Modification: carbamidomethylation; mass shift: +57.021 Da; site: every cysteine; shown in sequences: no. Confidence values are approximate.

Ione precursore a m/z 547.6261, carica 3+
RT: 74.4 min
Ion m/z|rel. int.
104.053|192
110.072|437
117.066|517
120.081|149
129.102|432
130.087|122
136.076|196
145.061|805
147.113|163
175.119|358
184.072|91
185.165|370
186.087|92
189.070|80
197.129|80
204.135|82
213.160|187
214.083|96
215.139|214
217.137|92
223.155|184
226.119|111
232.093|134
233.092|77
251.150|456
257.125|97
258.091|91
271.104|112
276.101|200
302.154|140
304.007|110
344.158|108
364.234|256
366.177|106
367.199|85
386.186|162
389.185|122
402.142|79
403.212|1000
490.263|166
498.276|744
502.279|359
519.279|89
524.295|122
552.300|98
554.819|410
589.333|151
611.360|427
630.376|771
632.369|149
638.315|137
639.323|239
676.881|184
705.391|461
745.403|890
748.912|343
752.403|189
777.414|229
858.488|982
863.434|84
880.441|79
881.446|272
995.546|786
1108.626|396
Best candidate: SGSGMILHLDKVPMR [very strong]
Monoisotopic mass: 1639.8538 Da
Precursor error: +1.6 ppm
Intensity explained: 73%
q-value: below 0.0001
Species: Helicobacter cinaedi
Explained peaks:
mz,ion
175.119,y1
403.212,y3
502.279,y4
630.376,y5
745.403,y6
858.488,y7
995.546,y8
498.276,y8++
1108.626,y9
554.819,y9++
611.360,y10++
676.881,y11++
705.391,y12++
748.912,y13++
777.414,y14++
145.061,b2
232.093,b3
386.186,y3-NH3
214.083,b3-H2O
271.104,b4-H2O
402.142,b5-H2O
117.066,a2
189.070,int GM
197.129,int VP
223.155,int LH-CO
251.150,int LH
258.091,int SGM-H2O
276.101,int SGM
302.154,int GMI
364.234,int ILH
366.177,int HLD
389.185,int SGMI
104.053,M immonium
110.072,H immonium

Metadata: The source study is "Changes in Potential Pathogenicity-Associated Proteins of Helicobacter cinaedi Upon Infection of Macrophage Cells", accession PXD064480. Species of origin: Helicobacter cinaedi CCUG 18818 = ATCC BAA-847. Protease: trypsin. These spectra were measured on Q Exactive HF.